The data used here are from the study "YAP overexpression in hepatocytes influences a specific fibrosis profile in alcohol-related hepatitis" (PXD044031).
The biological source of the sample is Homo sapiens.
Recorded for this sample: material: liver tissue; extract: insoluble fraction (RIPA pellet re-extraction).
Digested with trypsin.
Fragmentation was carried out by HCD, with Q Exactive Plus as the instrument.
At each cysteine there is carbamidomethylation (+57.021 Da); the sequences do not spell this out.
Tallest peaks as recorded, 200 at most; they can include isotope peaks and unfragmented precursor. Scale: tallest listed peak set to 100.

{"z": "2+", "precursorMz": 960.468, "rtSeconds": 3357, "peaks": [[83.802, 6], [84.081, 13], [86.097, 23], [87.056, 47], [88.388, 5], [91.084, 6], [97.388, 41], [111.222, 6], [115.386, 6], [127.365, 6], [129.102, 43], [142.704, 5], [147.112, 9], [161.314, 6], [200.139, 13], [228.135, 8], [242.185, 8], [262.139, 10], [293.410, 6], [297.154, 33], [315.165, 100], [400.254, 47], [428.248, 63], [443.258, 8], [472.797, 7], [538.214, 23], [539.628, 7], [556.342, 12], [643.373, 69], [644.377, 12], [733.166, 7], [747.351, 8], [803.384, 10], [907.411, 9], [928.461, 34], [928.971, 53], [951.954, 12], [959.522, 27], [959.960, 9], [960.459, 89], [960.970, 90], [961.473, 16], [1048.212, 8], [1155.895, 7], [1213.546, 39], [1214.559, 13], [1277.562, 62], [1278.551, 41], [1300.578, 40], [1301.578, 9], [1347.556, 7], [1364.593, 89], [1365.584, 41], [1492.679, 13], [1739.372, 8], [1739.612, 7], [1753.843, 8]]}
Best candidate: ISNLKSPASDQQLM[Oxidation]EDK
Posterior probability: 0.99
PTMs: oxidation on M14; Chemical formula: C79H134N22O31S; Species: Homo sapiens; Neutral mass: 1918.921 Da; Order not fixed by the main ion series: I1-N3, P7-D10, Q11-L13, M14-E15
Marked peaks: Imm-K-17 (84.081), Imm-L/I (86.097), Imm-N (87.056), y1-18 (129.102), y1 (147.112), int(NL-28) (200.139), int(NL) (228.135), int(LK) (242.185), y2 (262.139), b3-18 (297.154), b3 (315.165), a4 (400.254), b4 (428.248), int(SNLK) (443.258), y4 (538.214), b5 (556.342), b6 (643.373), b6+i (644.377), y14(2+) (803.384), y7 (907.411), prec-17(2+) (951.954), y11 (1277.562), y12-17 (1347.556), y12 (1364.593), y13 (1492.679)